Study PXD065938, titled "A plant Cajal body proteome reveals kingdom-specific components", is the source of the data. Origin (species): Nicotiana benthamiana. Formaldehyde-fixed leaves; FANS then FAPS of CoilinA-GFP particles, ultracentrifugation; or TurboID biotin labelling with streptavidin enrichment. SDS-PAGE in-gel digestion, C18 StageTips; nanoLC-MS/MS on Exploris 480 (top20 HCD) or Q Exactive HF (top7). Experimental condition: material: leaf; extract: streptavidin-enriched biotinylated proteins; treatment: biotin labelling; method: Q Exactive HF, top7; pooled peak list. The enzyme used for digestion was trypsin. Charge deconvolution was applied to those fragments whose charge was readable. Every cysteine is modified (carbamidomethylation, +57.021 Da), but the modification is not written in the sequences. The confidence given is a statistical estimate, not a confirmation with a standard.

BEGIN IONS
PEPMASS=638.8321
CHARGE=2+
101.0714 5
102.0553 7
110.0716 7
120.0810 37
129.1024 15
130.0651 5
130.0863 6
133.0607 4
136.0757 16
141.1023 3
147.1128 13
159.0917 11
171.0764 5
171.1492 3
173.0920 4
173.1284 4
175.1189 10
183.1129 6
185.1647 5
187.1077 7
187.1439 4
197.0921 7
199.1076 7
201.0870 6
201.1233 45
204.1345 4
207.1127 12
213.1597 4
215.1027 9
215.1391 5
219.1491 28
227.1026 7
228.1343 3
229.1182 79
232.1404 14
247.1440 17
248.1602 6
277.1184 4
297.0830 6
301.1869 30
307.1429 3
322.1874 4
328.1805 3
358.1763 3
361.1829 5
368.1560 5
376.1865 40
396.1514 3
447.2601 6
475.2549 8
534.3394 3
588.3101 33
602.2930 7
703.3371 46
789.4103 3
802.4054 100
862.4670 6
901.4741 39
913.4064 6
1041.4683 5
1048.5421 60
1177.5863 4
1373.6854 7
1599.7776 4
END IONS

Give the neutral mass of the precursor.
With 1.00728 as the proton mass, (m/z − 1.00728) × 2 = 1275.650 Da.

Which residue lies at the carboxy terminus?
R, that is, arginine.

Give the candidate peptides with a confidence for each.
VEFVVDNLEGR (99%)

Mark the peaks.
{"102.06": "immonium E", "120.08": "immonium F", "175.12": "y1", "187.11": "internal VD-CO", "201.12": "a2", "215.10": "internal VD", "219.15": "internal FV-CO", "228.13": "internal NL", "229.12": "b2", "232.14": "y2", "247.14": "internal FV", "277.12": "internal EF", "358.18": "b3-H2O", "361.18": "y3", "376.19": "b3", "447.26": "a4", "475.25": "b4", "588.31": "y5", "703.34": "y6", "802.41": "y7", "901.47": "y8", "1048.54": "y9", "1177.59": "y10"}

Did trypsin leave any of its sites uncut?
The peptide contains none.